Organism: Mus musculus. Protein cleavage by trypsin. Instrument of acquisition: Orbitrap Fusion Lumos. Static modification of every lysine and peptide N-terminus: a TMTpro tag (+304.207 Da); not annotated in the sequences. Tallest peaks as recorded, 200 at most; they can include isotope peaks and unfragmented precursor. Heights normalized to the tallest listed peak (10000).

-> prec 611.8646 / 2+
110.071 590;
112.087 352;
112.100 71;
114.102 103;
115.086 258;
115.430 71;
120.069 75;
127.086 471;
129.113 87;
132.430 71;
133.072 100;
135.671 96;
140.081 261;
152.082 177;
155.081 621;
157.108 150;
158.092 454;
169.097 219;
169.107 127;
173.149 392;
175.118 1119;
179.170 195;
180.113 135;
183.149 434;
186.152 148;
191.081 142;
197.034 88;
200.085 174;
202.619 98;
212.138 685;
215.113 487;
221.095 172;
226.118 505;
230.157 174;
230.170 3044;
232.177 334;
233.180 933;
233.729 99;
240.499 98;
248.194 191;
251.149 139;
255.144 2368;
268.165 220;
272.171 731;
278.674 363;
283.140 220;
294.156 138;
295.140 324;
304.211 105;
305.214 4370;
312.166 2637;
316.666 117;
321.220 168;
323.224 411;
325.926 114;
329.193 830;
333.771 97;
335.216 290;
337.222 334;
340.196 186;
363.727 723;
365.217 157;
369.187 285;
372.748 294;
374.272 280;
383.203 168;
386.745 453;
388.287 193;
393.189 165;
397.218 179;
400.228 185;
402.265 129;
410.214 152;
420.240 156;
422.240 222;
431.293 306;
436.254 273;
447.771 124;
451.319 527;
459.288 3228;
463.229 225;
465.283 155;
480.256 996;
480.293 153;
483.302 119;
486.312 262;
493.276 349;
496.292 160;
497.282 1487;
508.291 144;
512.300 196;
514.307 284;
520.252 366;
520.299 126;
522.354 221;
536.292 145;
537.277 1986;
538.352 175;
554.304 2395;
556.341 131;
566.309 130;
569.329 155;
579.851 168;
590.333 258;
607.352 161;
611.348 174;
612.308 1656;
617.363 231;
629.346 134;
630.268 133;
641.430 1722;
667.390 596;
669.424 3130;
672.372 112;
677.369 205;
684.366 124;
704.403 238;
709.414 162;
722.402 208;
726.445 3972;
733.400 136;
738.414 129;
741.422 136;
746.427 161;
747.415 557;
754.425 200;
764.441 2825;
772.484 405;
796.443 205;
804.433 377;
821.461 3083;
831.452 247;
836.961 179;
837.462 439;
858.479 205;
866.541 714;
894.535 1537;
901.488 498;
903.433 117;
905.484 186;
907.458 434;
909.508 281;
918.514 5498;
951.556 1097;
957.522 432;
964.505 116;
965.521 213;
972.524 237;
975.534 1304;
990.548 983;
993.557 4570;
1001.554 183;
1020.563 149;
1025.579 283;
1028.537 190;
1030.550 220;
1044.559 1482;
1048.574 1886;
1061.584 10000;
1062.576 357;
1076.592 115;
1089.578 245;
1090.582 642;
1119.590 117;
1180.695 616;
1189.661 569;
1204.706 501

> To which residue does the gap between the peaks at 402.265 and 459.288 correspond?
Gap 57.023: glycine (G), residue mass 57.021.

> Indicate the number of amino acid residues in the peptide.
10 amino acid residues.

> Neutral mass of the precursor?
M = (m/z − 1.00728) × 2 = 1221.715 Da.

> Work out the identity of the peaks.
  175.12 y1 +R
  272.17 y2 +P
  329.19 y3 +G
  400.23 y4 +A
  497.28 y5 +P
  554.30 y6 +G
  667.39 y7 +I
  764.44 y8 +P
  821.46 y9 +G
  402.27 b1 +P
  459.29 b2 +G
  556.34 b3 +P
  669.42 b4 +I
  726.45 b5 +G
  894.54 b7 +PA
  951.56 b8 +G
  157.11 y1-H2O
  158.09 y1-NH3
  255.14 y2-NH3
  312.17 y3-NH3
  383.20 y4-NH3
  480.26 y5-NH3
  537.28 y6-NH3
  747.42 y8-NH3
  804.43 y9-NH3
  374.27 a1
  431.29 a2
  641.43 a4
  866.54 a7
  226.12 internal GPA
  268.17 internal GPI
  283.14 internal GPAG
  365.22 internal PIGP
  436.25 internal PIGPA
  493.28 internal PIGPAG
  112.09 imm(R-NH3)
  129.11 imm(R)
  305.21 whole tag

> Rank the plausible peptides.
1. PGPIGPAGPR (99%)

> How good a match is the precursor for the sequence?
-0.7 ppm, based on a calculated m/z of 611.8650.

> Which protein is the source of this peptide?
Collagen alpha-2(I) chain (Col1a2, Q01149), residues 483 to 492.

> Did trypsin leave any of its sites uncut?
Zero.